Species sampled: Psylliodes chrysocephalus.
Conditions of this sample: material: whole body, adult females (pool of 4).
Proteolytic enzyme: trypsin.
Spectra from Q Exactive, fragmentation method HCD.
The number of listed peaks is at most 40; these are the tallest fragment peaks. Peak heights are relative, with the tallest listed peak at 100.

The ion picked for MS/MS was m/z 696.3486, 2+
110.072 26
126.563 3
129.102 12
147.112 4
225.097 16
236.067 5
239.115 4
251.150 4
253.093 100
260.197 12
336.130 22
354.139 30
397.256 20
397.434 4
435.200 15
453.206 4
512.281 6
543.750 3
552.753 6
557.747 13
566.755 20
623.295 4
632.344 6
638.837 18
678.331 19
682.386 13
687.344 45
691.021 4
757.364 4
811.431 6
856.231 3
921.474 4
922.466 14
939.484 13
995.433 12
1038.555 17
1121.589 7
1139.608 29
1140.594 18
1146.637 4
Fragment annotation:
y(1)+ +K: 147.112
y(2)+ +I: 260.197
y(3)+ +H: 397.256
y(4)+ +D: 512.281
y(6)+ +GL: 682.386
y(7)+ +E: 811.431
y(8)+ +Q: 939.484
y(9)+ +V: 1038.555
y(10)+ +T: 1139.608
y(11)++ +H: 638.837
b(2)+ +DH: 253.093
b(3)+ +T: 354.139
b(4)+ +V: 453.206
b(9)+: 995.433
b(10)++ +H: 566.755
b(11)++ +I: 623.295
y(1)-H2O+: 129.102
y(8)-H2O+: 921.474
y(8)-NH3+: 922.466
y(10)-H2O+: 1121.589
b(3)-H2O+: 336.130
b(4)-H2O+: 435.200
b(10)-H2O++: 557.747
a(2)+: 225.097
precursor-H2O++: 687.344
internal-HT: 239.115
internal-HI: 251.150
immonium H: 110.072
Suggested sequence: DHTVQEGLDHIK
Chance of being right: 99%
Not ruled out: n/a
Modified residues: none | Formula: C59H94N18O21 | Precursor error: -1.0 ppm | Share of listed intensity explained: 86% | Protein match: Delta(3,5)-Delta(2,4)-dienoyl-CoA isomerase, mitochondrial (PSYICH_LOCUS7650, A0A9P0GBH5) | Protein's organism: Psylliodes chrysocephalus | Order taken from the database: G7-L8